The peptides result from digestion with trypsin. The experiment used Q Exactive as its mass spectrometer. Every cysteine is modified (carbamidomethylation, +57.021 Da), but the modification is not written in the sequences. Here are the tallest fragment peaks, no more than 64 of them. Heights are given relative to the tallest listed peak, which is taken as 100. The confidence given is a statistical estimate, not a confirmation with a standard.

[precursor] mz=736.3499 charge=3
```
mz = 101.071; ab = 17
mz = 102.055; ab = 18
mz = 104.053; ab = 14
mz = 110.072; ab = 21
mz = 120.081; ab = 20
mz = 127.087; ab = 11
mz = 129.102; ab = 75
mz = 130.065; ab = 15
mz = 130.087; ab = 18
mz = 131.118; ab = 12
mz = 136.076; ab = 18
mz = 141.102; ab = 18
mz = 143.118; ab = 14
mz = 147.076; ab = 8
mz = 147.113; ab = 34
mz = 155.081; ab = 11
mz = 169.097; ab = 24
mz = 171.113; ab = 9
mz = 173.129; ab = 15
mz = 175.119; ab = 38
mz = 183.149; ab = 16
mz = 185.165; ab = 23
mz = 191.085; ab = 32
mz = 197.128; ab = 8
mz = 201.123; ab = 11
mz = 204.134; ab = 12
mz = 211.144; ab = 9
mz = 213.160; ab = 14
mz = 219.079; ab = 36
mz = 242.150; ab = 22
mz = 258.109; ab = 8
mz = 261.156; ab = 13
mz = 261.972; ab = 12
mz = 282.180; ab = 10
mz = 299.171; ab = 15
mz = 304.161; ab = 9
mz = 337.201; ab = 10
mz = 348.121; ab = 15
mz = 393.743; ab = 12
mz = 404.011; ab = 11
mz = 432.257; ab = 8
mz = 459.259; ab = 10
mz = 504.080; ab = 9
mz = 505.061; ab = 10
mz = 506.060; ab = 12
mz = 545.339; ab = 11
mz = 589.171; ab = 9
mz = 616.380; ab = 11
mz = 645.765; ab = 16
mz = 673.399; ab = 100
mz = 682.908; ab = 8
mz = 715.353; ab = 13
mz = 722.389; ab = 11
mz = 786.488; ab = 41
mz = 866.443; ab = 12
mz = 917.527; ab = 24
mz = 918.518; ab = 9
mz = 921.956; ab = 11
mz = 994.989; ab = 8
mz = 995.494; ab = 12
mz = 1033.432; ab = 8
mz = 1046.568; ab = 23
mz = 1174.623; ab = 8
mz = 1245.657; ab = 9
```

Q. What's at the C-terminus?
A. Arginine [R].

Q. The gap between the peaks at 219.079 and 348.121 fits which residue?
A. gap=129.042; residue=glutamate (E); residue mass=129.043

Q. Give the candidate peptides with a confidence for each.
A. M(+15.99)AEQDNKEAQEMIGALKER, 0.99

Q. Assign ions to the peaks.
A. y1 = 175.119 | y2 = 304.161 | y3 = 432.257 | y4 = 545.339 | y5 = 616.380 | y6 = 673.399 | y6 2+ = 337.201 | y7 = 786.488 | y7 2+ = 393.743 | y8 = 917.527 | y8 2+ = 459.259 | y9 = 1046.568 | y10 = 1174.623 | y11 = 1245.657 | y15 2+ = 866.443 | y17 2+ = 994.989 | b2 = 219.079 | b3 = 348.121 | b9 = 1033.432 | b11 2+ = 645.765 | y16-NH3 2+ = 921.956 | b2-CH4SO = 155.081 | a2 = 191.085 | IG-CO internal = 143.118 | IG internal = 171.113 | IGA internal = 242.150 | EQ internal = 258.109 | Imm-Q = 101.071 | Imm-E = 102.055 | Imm-M = 104.053 | y17 2+ iso1 = 995.494

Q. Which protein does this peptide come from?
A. Cytospin-A (Specc1l, Q2KN98), residues 523 to 541.